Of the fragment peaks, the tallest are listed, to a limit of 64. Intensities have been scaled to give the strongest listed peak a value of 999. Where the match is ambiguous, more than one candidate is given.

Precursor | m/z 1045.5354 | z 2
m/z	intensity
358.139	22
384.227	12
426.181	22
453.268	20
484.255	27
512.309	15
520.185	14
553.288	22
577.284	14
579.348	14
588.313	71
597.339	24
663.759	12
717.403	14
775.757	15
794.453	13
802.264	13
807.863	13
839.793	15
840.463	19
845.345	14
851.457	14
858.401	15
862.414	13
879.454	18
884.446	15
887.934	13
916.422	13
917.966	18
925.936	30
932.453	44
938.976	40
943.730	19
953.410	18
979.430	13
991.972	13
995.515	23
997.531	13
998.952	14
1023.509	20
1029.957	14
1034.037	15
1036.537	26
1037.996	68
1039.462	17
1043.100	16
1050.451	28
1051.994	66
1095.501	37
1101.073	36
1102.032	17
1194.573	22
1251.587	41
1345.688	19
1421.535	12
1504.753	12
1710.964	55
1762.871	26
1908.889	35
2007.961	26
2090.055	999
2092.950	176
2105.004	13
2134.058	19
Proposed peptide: VNGGGVILEGVYADGTPNTTR
How sure: fairly high, 90%
Formula: C89H144N26O32 | Theoretical neutral mass: 2089.0440 Da | Error: +5.9 ppm | Explained intensity: 54% | Bond coverage: 9 of 20 | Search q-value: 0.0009 | Cleavage: one end was not made by the enzyme | Residues whose order the peaks leave open: V1-N2, G5-V6, L8-E9, A13-T16, P17-R21
Labelled peaks: y5 588.313; y9 932.453; y10 1095.501; y11 1194.573; y12 1251.587; y17 1762.871; y19++ 938.976; b6 484.255; b7 597.339; b10-NH3 879.454; p-H2O++ 1036.537; p 2090.055

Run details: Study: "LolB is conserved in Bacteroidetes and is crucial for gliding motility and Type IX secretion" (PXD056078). The sample comes from Flavobacterium johnsoniae. The sample was digested using trypsin. MS/MS acquired on timsTOF Pro.